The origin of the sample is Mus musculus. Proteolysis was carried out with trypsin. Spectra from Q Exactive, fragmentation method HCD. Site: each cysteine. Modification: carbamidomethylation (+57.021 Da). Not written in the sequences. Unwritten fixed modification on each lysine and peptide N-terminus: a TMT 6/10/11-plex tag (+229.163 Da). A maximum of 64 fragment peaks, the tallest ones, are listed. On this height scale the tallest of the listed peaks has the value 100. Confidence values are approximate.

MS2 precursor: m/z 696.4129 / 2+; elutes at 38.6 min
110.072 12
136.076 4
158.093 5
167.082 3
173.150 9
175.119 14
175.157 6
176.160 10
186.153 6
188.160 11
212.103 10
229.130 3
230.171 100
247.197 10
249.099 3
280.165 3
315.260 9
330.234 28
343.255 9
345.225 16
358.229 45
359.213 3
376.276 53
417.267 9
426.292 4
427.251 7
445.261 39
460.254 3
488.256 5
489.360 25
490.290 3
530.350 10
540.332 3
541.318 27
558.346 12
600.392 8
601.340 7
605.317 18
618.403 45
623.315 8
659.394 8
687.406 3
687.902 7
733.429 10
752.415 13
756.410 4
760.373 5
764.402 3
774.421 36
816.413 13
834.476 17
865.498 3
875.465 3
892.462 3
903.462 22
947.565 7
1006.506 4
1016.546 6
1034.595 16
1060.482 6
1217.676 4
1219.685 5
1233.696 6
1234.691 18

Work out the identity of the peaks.
230.171 is cleaved tag | 330.234 is a1 | 358.229 is b1 | 376.276 is y1 | 417.267 is a2 | 427.251 is b2-H2O | 445.261 is b2 | 489.360 is y2 | 530.350 is a3 | 540.332 is b3-H2O | 541.318 is b3-NH3 | 558.346 is b3 | 600.392 is y3-H2O | 618.403 is y3 | 659.394 is b4 | 687.406 is prec-H2O(2+) | 687.902 is prec-NH3(2+) | 733.429 is y4 | 756.410 is b5-H2O | 774.421 is b5 | 834.476 is y5 | 875.465 is a6 | 903.462 is b6 | 947.565 is y6 | 1016.546 is b7 | 1034.595 is y7

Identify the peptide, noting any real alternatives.
1. QSITDELK, 0.99
Likely also present: IM(+15.99)DPNIVGNEHYDVAR, charge 3, m/z 696.69; its peaks: 175.119 is y1 | 345.225 is y3 | 460.254 is y4 | 490.290 is b2 | 605.317 is b3 | 623.315 is y5 | 760.373 is y6 | 816.413 is b5 | 1060.482 is y9